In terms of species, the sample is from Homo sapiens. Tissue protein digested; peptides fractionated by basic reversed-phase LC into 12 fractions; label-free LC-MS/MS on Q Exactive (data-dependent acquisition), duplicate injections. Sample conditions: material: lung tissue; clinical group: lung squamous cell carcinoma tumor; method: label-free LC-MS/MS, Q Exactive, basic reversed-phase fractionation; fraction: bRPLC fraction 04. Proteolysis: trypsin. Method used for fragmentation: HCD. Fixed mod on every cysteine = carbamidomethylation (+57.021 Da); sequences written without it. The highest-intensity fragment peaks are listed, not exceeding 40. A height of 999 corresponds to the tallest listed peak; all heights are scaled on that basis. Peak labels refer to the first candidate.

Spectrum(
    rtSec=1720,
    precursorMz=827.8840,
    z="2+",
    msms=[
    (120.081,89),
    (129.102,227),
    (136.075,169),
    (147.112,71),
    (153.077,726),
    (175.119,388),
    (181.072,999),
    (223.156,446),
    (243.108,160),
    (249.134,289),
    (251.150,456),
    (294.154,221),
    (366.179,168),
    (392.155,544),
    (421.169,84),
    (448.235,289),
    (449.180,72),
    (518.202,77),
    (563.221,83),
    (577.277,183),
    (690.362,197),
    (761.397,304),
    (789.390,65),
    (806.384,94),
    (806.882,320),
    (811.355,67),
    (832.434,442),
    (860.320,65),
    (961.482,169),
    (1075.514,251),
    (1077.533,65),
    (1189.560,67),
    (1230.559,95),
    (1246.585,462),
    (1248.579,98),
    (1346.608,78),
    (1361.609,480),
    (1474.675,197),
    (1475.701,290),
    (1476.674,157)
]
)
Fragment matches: 175.119 is y1+ | 448.235 is y3+ | 577.277 is y4+ | 690.362 is y5+ | 761.397 is y6+ | 832.434 is y7+ | 961.482 is y8+ | 1075.514 is y9+ | 1189.560 is y10+ | 1246.585 is y11+ | 1361.609 is y12+ | 181.072 is b1+ | 294.154 is b2+ | 563.221 is b5-NH3+ | 153.077 is a1+
Interpretation: (+43.01)-HLDGNNEAALECLR
How sure: 99%
PTMs: carbamylation on the N-terminus
Chemical formula: C66H107N23O25S
Intensity explained: 54%
Backbone bonds with an ion: 12 of 13
Source protein: Interferon-induced protein with tetratricopeptide repeats 3 (IFIT3, O14879)
Protein positions: 62-75
Taxon: Homo sapiens
Neutral mass: 1653.753 Da
Residues whose order the peaks leave open: C12-L13